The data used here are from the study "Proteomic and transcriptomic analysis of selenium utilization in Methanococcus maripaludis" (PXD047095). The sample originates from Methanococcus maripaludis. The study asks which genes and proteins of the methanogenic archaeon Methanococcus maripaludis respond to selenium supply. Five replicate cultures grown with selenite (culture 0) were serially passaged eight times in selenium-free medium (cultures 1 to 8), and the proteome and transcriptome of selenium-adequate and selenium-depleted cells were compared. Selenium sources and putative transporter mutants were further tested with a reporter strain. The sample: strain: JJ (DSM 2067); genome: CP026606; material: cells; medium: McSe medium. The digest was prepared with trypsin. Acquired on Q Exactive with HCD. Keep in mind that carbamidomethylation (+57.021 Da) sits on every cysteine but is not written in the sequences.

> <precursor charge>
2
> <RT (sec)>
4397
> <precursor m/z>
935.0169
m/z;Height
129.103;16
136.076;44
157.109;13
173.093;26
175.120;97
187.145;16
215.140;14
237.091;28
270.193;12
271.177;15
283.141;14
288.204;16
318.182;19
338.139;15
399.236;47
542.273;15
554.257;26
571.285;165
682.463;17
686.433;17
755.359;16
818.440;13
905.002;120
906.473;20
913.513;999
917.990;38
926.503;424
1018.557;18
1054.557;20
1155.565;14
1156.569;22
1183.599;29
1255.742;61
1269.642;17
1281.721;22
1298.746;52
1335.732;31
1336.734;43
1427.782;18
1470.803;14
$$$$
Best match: RLEGDLQIEEVGAK(carb)LR (0.40)
Fragment ions: 926.503 -> precursor-NH3++ | 571.285 -> b5 | 175.120 -> y1 | 1298.746 -> y11 | 399.236 -> b3 | 1183.599 -> b10 | 554.257 -> b5-NH3 | 1281.721 -> y11-NH3 | 1054.557 -> b9 | 686.433 -> y6 | 288.204 -> y2 | 271.177 -> y2-NH3 | 1470.803 -> y13 | 157.109 -> y1-H2O | 270.193 -> b2